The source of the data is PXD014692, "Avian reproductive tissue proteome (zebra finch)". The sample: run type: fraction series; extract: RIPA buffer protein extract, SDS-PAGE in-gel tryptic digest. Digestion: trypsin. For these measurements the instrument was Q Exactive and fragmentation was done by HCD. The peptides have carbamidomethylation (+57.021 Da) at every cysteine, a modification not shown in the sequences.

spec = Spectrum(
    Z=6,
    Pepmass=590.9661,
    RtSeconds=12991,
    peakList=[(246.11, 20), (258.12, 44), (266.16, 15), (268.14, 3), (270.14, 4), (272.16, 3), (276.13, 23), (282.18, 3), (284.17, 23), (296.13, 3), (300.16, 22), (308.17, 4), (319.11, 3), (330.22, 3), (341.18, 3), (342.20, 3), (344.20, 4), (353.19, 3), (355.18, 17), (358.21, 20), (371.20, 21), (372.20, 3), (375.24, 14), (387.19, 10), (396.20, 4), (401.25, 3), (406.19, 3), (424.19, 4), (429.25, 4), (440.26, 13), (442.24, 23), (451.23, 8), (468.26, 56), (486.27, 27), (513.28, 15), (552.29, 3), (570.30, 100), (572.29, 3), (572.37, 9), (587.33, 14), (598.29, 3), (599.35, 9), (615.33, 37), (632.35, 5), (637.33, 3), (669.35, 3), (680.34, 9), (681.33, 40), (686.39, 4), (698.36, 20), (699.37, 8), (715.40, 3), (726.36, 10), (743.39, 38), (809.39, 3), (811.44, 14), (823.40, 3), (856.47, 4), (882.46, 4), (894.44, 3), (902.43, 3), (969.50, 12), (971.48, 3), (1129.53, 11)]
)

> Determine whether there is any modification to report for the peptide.
No.

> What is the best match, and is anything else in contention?
  WAPLFQLSSALDLASHWLHTHCSALQGAASHK [near certain]

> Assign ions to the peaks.
246.11: internal SSA, 258.12: b2, 266.16: y2-H2O, 272.16: internal SAL, 276.13: internal FQ, 282.18: internal APL, 284.17: y2, 296.13: internal ASH, 300.16: internal ALD, 319.11: internal CSA, 342.20: internal LDL, 353.19: y3-H2O, 355.18: b3, 358.21: internal PLF, 371.20: y3, 387.19: internal SALD, 429.25: internal APLF, 440.26: a4, 442.24: y4, 468.26: b4, 486.27: internal PLFQ, 513.28: y5, 552.29: y6-H2O, 570.30: y6, 587.33: a5, 599.35: internal PLFQL, 615.33: b5, 680.34: y7-H2O, 681.33: y7-NH3, 686.39: internal PLFQLS, 698.36: y7, 715.40: a6, 726.36: b6-NH3, 743.39: b6, 809.39: y15++, 811.44: y8, 856.47: b7, 902.43: y16++, 969.50: y10, 1129.53: y11